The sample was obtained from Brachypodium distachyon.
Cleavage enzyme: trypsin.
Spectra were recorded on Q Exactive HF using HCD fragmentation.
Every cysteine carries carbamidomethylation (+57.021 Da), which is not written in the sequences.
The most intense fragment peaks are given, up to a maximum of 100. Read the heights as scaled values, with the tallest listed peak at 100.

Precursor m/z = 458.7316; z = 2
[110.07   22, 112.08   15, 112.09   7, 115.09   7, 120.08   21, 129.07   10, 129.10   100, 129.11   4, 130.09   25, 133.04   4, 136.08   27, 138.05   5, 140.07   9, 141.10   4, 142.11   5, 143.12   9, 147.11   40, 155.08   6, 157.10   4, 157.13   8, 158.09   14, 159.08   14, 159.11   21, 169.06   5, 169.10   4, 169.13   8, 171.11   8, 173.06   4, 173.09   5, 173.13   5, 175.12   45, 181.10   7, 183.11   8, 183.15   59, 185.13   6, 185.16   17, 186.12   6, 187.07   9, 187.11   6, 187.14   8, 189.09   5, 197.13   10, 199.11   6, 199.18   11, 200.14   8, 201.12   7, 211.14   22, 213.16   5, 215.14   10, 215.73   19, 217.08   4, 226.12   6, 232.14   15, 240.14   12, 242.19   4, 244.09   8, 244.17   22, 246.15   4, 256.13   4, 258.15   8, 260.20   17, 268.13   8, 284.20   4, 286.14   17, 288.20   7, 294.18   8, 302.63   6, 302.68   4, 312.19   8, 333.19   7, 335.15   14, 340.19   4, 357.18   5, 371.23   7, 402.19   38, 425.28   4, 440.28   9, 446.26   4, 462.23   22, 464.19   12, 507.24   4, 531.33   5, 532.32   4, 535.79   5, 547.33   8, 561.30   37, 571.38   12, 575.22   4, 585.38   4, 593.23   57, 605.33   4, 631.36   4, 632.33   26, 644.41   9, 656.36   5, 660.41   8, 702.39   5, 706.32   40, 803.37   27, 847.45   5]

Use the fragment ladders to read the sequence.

The precursor ion (m/z 458.7316, charge 2+) has a neutral mass of 915.449 Da.

y ions, from the C-terminus, starting at water plus a proton (19.018):
y1 175.12: +156.10 = R
y2 335.15: +160.03 = C(+57.02)
y3 464.19: +129.04 = E
y4 593.23: +129.04 = E
y5 706.32: +113.09 = L/I
y6 803.37: +97.05 = P
Between the last y ion and the whole peptide (MH+): 113.09 = L/I

The peptide comes out as IPIEECR, calculated mass 915.448 Da. The mass differences alone cannot distinguish L from I.

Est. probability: 99%
Assignments:
  183.15 a2
  593.23 y4
  175.12 y1
  706.32 y5
  402.19 y6++
  803.37 y6
  211.14 b2
  158.09 y1-NH3
  335.15 y2
  464.19 y3
  112.09 immonium R-NH3
  340.19 internal-PIE
  129.11 immonium R
  575.22 y4-H2O
  133.04 immonium C(cam)